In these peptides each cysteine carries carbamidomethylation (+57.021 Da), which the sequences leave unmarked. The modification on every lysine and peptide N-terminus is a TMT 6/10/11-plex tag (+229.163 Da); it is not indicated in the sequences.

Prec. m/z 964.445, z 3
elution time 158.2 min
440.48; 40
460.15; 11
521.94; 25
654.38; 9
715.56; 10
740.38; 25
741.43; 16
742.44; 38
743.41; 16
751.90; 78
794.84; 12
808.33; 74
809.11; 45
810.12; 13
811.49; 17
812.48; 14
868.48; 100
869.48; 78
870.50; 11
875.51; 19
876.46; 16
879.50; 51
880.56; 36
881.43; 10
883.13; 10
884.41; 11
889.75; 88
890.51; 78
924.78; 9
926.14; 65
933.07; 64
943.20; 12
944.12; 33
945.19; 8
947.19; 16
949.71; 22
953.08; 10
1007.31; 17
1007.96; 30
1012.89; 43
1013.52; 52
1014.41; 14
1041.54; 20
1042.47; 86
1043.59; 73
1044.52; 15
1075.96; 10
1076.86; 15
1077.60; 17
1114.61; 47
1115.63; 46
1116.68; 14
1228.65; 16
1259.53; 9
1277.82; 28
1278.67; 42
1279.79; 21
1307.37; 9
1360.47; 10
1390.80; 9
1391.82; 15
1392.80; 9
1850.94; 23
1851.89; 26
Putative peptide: DFSYHYPSCDLYFVGASSEVYR
Confidence in the match: strong, 90%
PTMs: only the fixed ones; Monoisotopic mass: 2890.3111 Da; Matched intensity: 40%; Backbone bonds with an ion: 10 of 21; From protein: Nucleolar protein 10 (NOL10, Q9BSC4); Location: 139-160; Protein's organism: Homo sapiens
Matched peaks: 868.48 -> y(8), 889.75 -> b(12)^2, 1042.47 -> b(6), 808.33 -> b(11)^2, 879.50 -> b(5), 1114.61 -> y(10), 1012.89 -> b(14)^2, 440.48 -> b(5)^2, 742.44 -> b(4), 880.56 -> b(5)+i, 1277.82 -> b(20)^2, 740.38 -> y(6), 521.94 -> b(6)^2, 1007.31 -> y(17)^2, 811.49 -> y(7), 743.41 -> b(4)+i, 1076.86 -> b(16)^2, 1390.80 -> y(12)

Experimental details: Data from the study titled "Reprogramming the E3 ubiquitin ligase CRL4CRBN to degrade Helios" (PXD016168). Organism of origin: Homo sapiens. Experimental condition: run type: fraction series; strain: Jurkat; material: cells; health: T-cell acute lymphoblastic leukemia cell line; time: 4 hours; tmt channels: vehicle (DMSO) x3, ALV1 1 µM, ALV2 1 µM; fraction: 11. The proteins were cleaved with trypsin. Data were collected with CID fragmentation on Orbitrap Fusion Lumos. The fragment scans are low resolution (about ±0.5 m/z).